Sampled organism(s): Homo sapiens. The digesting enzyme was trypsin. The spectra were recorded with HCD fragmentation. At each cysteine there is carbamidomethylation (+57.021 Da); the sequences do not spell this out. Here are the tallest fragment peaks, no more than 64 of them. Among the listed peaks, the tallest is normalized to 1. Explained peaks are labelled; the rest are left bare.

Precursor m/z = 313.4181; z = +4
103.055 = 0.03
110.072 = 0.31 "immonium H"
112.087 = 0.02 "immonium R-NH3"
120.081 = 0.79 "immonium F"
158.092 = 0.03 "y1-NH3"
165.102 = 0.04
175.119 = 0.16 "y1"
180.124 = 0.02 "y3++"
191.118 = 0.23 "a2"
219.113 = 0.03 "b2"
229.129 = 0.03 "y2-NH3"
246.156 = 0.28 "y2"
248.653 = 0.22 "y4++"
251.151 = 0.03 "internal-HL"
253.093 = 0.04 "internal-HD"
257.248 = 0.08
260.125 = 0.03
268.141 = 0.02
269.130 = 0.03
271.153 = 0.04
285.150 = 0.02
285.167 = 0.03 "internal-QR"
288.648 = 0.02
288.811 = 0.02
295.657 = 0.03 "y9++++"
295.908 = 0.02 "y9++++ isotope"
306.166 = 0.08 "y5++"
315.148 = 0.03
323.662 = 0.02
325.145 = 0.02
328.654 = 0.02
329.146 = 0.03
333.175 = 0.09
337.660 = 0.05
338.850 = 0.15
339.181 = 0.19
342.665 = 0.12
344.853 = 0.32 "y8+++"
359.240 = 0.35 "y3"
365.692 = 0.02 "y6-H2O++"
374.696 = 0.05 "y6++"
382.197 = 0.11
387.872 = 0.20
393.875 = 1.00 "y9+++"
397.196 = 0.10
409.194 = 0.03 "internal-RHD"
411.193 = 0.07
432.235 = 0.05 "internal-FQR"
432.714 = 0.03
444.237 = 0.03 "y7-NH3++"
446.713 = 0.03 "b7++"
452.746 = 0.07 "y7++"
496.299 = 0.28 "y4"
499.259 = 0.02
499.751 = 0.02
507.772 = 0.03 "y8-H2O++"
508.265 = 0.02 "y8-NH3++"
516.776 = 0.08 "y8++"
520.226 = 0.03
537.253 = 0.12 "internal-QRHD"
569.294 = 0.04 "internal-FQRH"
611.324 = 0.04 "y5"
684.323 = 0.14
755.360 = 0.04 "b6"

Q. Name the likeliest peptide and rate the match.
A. {"AFQRHDHLAR": 0.99}